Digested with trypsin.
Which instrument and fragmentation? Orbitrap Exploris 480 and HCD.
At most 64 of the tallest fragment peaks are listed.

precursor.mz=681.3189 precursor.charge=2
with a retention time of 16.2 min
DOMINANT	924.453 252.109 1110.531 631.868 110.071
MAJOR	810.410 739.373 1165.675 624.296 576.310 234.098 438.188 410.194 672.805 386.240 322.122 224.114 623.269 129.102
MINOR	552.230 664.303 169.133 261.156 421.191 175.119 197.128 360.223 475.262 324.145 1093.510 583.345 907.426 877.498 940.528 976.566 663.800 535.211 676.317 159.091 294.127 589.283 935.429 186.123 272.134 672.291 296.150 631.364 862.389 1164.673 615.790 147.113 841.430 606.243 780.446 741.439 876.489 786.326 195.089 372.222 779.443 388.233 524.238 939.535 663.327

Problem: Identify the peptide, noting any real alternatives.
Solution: GGHWNAYTSVNR
How sure: very strong
Runners-up: none found

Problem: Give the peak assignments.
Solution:
| m/z | ion |
|---|---|
| 110.071 | immonium H |
| 159.091 | immonium W |
| 175.119 | y1 |
| 195.089 | internal GH |
| 224.114 | a3 |
| 234.098 | b3-H2O |
| 252.109 | b3 |
| 272.134 | y2-NH3 |
| 296.150 | internal HW-CO |
| 324.145 | internal HW |
| 388.233 | y3 |
| 410.194 | a4 |
| 438.188 | b4 |
| 475.262 | y4 |
| 524.238 | a5 |
| 552.230 | b5 |
| 576.310 | y5 |
| 606.243 | b6-NH3 |
| 615.790 | y10-NH3(2+) |
| 623.269 | b6 |
| 624.296 | y10(2+) |
| 672.805 | p-NH3(2+) |
| 739.373 | y6 |
| 786.326 | b7 |
| 810.410 | y7 |
| 907.426 | y8-NH3 |
| 924.453 | y8 |
| 1093.510 | y9-NH3 |
| 1110.531 | y9 |

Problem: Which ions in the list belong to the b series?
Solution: b3, b4, b5, b6 and b7.

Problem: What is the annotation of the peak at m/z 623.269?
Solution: m/z 623.269 = b6; the first 6 residues (GGHWNA), charge 1+.

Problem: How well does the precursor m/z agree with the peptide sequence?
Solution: Theory gives m/z 681.3209; the error is then -2.9 ppm.

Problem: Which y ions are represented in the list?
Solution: y1, y3, y4, y5, y6, y7, y8, y9 and y10.